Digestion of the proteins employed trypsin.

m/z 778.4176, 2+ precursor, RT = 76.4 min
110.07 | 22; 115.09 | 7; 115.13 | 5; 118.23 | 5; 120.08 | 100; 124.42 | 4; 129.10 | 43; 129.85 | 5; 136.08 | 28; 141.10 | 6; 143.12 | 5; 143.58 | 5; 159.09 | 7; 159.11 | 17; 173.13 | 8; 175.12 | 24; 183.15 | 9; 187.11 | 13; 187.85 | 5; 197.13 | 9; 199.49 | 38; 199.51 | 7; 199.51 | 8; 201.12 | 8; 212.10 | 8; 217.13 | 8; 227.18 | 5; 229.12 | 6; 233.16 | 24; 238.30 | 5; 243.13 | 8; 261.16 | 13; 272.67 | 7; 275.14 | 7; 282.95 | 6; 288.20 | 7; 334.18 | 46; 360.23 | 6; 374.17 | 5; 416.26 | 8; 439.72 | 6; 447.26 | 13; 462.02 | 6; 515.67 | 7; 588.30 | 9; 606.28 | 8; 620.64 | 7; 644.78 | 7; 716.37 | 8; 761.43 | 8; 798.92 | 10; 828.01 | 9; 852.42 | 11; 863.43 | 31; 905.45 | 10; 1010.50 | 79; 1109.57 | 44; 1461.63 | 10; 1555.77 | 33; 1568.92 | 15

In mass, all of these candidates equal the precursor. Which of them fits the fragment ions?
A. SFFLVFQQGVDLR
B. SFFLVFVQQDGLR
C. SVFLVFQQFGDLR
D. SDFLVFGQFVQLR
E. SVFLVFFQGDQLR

E, SVFLVFFQGDQLR. Tally of matched b and y ions: 2 for A, 4 for B, 8 for C, 3 for D and 11 for E.

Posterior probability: 99%
Peaks accounted for: 175.12 y1, 288.20 y2, 416.26 y3, 588.30 y5, 716.37 y6, 863.43 y7, 1010.50 y8, 1109.57 y9, 187.11 b2, 334.18 b3, 447.26 b4, 159.11 a2, 233.16 internal-FL-28, 261.16 internal-FL, 360.23 internal-VFL, 120.08 immonium F